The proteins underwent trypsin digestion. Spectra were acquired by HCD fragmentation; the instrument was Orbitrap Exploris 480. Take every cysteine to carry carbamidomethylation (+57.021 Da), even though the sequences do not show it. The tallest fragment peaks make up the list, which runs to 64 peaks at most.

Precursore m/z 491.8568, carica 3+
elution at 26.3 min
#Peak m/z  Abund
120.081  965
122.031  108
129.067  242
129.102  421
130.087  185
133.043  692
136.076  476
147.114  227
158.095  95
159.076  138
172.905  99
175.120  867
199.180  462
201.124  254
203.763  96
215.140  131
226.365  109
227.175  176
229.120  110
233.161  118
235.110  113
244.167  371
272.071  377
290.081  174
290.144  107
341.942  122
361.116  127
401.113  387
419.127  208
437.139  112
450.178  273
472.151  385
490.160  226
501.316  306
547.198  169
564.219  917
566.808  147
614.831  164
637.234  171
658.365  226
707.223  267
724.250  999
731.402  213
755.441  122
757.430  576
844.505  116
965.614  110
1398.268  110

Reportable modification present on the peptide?
No.

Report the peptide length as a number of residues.
It has 11 residues.

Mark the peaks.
{"175.12": "y1+ +R", "290.14": "y2+ +D", "450.18": "y3+ +C", "564.22": "y4+ +N", "724.25": "y5+ +C", "290.08": "b2+ +EC", "419.13": "b3+ +E", "490.16": "b4+ +A", "637.23": "b5+ +F", "158.10": "y1-NH3+", "547.20": "y4-NH3+", "707.22": "y5-NH3+", "272.07": "b2-H2O+", "401.11": "b3-H2O+", "472.15": "b4-H2O+", "361.12": "int. CEA", "120.08": "immonium F", "133.04": "immonium C(cam)"}

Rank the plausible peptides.
- ECEAFICNCDR [firm]

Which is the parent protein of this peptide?
Phospholipase A2 (PLA2G1B, P04054), residues 112 to 122.

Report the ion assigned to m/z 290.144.
m/z 290.144 is due to y2+, that is, the last 2 residues (DR), charge 1+.

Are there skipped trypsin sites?
Zero missed sites.